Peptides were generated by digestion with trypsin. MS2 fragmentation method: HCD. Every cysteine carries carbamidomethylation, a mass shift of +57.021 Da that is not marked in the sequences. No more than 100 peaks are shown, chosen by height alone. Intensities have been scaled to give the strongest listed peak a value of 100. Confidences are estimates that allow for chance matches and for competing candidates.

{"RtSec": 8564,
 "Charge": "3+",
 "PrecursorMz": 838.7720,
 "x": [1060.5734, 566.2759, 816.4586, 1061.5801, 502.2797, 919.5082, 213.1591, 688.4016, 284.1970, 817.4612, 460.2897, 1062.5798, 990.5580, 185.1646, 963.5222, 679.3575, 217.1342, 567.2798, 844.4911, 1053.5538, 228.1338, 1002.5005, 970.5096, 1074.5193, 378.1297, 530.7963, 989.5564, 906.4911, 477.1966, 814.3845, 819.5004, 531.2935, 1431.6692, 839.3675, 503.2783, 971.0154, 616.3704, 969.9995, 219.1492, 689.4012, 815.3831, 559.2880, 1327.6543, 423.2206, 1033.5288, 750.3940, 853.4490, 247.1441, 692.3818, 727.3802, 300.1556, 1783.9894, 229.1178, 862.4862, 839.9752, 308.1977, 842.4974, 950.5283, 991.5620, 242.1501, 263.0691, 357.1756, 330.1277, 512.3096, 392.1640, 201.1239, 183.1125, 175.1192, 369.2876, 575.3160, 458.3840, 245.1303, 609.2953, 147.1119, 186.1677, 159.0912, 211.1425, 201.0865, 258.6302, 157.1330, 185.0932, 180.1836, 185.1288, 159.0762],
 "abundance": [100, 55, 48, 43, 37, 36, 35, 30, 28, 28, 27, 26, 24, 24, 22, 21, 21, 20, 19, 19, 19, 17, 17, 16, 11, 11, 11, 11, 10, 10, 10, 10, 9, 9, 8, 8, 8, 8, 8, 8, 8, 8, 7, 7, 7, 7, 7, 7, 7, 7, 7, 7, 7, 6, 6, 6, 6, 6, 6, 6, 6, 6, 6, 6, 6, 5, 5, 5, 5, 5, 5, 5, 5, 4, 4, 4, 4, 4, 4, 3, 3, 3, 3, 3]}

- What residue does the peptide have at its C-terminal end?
  Arginine, i.e. R.

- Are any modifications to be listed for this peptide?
  Yes, it has oxidation on M11.

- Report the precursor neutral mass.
  2513.294 Da. Working: subtract the proton mass 1.00728 from the m/z, then multiply by 3.

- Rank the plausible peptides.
  VLALDPPIMLM[Oxidation]DEPFGALDALTR, probability 90%; alternatively VLALDPPIM[Oxidation]LMDEPFGALDALTR, probability 5%
The site of the modification is ambiguous.

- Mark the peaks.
  175.1192 → y1
185.1646 → a2
186.1677 → a2 13C
213.1591 → b2
242.1501 → internal-GAL
284.1970 → b3
300.1556 → internal-ALD
308.1977 → internal-PPI
357.1756 → internal-GALD
460.2897 → y4
512.3096 → b5
530.7963 → y10++
531.2935 → y10++ 13C
575.3160 → y5
688.4016 → y6
689.4012 → y6 13C
816.4586 → y8
817.4612 → y8 13C
819.5004 → b8
950.5283 → b9
963.5222 → y9
1060.5734 → y10
1061.5801 → y10 13C
1062.5798 → y10 13C2
Likely co-fragmented peptide: VFDDFFNLLPFM[Oxidation]R, 2+, precursor 838.91. Ions: b2 247.1441, b4 477.1966, y4 566.2759, y5 679.3575, y7 906.4911, y8 1053.5538